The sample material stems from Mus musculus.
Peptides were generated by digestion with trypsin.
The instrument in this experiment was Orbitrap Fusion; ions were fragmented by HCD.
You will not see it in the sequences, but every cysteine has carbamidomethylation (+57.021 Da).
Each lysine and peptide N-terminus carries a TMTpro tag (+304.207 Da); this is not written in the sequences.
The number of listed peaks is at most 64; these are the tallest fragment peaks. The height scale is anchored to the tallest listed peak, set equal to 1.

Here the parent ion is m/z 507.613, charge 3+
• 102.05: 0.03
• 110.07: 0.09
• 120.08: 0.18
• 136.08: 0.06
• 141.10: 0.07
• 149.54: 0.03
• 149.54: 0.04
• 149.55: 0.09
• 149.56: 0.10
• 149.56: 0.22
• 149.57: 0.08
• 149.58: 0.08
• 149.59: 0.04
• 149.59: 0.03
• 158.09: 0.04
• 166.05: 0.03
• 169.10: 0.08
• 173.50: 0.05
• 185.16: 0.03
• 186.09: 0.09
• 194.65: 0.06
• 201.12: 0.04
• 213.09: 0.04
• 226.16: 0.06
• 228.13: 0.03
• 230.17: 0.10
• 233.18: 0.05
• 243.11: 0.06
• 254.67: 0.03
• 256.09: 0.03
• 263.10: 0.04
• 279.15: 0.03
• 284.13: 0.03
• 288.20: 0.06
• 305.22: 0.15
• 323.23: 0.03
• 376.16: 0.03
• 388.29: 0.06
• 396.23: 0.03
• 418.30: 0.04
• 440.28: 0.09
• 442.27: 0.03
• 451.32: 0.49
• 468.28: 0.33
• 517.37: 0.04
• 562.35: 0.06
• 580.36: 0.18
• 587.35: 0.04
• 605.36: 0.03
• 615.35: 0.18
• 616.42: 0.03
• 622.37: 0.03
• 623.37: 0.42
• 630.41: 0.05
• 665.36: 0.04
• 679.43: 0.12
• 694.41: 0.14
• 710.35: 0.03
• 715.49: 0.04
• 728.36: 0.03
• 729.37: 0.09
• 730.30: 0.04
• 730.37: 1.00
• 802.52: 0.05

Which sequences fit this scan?
YFDPAN[+0.9840]GK [0.99]

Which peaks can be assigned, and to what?
451.32: y1 +K | 226.16: y1^2 | 254.67: y2^2 +G | 623.37: y3 +N[+0.9840] | 694.41: y4 +A | 396.23: y5^2 +P | 468.28: b1 +Y | 615.35: b2 +F | 730.37: b3 +D | 605.36: y3-H2O | 440.28: a1 | 587.35: a2 | 141.10: int(PA-CO) | 169.10: int(PA) | 213.09: int(DP) | 263.10: int(FD) | 284.13: int(DPA) | 120.08: immonium F | 136.08: immonium Y | 305.22: cleaved tag

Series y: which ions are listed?
y1, y2, y3, y4 and y5.

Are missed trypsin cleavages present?
No.

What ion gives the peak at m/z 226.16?
The ion observed at m/z 226.16 is y1^2. It represents the last residue (K), charge 2+.